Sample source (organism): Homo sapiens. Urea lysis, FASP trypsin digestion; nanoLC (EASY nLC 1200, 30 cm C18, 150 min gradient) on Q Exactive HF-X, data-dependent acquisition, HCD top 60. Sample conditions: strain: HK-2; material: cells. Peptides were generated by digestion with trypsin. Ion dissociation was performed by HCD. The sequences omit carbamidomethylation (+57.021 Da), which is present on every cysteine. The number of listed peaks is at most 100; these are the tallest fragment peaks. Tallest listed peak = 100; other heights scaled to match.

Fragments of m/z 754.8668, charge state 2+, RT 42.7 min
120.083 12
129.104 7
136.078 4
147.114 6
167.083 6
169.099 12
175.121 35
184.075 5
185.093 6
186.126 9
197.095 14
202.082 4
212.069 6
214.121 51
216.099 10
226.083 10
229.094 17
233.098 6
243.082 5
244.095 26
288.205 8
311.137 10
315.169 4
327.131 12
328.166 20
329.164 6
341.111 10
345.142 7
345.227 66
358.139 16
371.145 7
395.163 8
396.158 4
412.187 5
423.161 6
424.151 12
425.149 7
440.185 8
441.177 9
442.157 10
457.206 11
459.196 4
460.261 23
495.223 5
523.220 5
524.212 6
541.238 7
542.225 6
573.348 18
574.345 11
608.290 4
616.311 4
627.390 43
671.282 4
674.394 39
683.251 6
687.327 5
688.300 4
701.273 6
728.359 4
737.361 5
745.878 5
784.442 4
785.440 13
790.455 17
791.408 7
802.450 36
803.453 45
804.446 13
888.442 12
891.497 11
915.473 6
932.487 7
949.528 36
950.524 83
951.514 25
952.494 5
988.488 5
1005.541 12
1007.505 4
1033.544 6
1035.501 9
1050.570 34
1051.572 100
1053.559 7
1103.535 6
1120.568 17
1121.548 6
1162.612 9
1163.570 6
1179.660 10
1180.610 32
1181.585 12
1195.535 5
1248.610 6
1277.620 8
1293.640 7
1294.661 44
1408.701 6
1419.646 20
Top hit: EMQDNTYPEILR 90%
Mods: none | Backbone bonds with an ion: 8 of 11 | Protein: ATP-dependent RNA helicase DHX15 (DHX15, O43143) | Residues: 493-504 | Organism: Homo sapiens | Cleavage: one end was not made by the enzyme
Peak identities: 175.121 -> y1+; 288.205 -> y2+; 627.390 -> y5+; 790.455 -> y6+; 891.497 -> y7+; 1005.541 -> y8+; 1120.568 -> y9+; 1248.610 -> y10+; 1103.535 -> y9-NH3+; 616.311 -> y10-NH3++; 243.082 -> b2-H2O+; 371.145 -> b3-H2O+; 701.273 -> b6-H2O+; 233.098 -> a2+; 136.078 -> imm Y